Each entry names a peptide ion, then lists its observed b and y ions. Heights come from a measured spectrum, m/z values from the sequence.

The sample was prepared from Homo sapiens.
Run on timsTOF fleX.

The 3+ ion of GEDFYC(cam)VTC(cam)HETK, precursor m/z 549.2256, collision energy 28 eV
750.282	19	b(12)^2+
772.261	3	b(6)
775.340	9	y(6)
874.409	3	y(7)
1034.439	100	y(8)
1197.503	7	y(9)

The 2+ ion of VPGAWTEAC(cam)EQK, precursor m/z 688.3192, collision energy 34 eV
865.372	22	y(7)
972.424	100	b(9)
1051.451	54	y(8)
1101.467	54	b(10)
1122.488	20	y(9)
1179.510	100	y(10)

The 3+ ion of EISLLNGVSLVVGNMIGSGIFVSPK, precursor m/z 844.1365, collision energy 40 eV
826.467	9	b(8)
891.493	59	y(9)
913.499	68	b(9)
988.038	38	y(20)^2+
1004.578	100	y(10)
1026.583	61	b(10)
1044.580	26	y(21)^2+
1125.651	39	b(11)
1135.618	23	y(11)

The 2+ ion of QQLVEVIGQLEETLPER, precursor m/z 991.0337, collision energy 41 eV
986.515	52	y(8)
995.552	100	b(9)
1108.636	98	b(10)
1114.574	62	y(9)
1171.595	62	y(10)

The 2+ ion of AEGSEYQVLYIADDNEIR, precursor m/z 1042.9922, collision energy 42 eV
864.373	28	b(8)
945.464	28	y(8)
977.457	67	b(9)
1108.527	100	y(9)
1221.611	95	y(10)

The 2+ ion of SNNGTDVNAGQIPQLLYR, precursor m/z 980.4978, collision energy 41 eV
802.333	84	b(8)
873.370	51	b(9)
902.546	23	y(7)
930.391	23	b(10)
1058.450	51	b(11)
1087.626	23	y(9)
1158.663	28	y(10)
1171.534	100	b(12)

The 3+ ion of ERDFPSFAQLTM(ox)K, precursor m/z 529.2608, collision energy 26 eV
707.376	100	y(6)
854.444	48	y(7)
879.400	96	b(7)
941.476	52	y(8)
950.437	79	b(8)

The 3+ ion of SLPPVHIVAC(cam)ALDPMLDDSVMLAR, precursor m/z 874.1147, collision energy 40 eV
738.365	18	y(13)^2+
791.408	21	y(7)
801.413	3	b(15)^2+
843.509	11	b(8)
857.955	9	b(16)^2+
906.435	19	y(8)
914.546	4	b(9)
1019.519	100	y(9)
1066.032	7	b(20)^2+
1074.576	18	b(10)
1113.558	13	y(20)^2+
1145.614	7	b(11)
1150.559	6	y(10)
1210.610	3	y(22)^2+
1247.612	21	y(11)

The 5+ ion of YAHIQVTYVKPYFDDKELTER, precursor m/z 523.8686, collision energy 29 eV
602.330	11	b(10)^2+
613.309	47	b(5)
658.312	46	y(10)^2+
770.886	56	y(12)^2+
805.922	11	b(13)^2+
820.420	57	y(13)^2+
890.458	26	y(7)
920.949	11	b(15)^2+
976.489	24	b(8)
1002.010	49	y(16)^2+
1005.485	62	y(8)
1075.557	100	b(9)
1152.553	38	y(9)
1156.583	30	b(19)^2+

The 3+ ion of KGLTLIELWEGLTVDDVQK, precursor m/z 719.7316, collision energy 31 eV
703.362	18	y(6)
727.916	16	b(13)^2+
755.466	28	b(7)
804.410	48	y(7)
868.550	43	b(8)
892.477	41	b(16)^2+
917.494	45	y(8)
942.012	34	b(17)^2+
974.515	100	y(9)
1006.041	23	b(18)^2+
1054.630	59	b(9)
1103.558	11	y(10)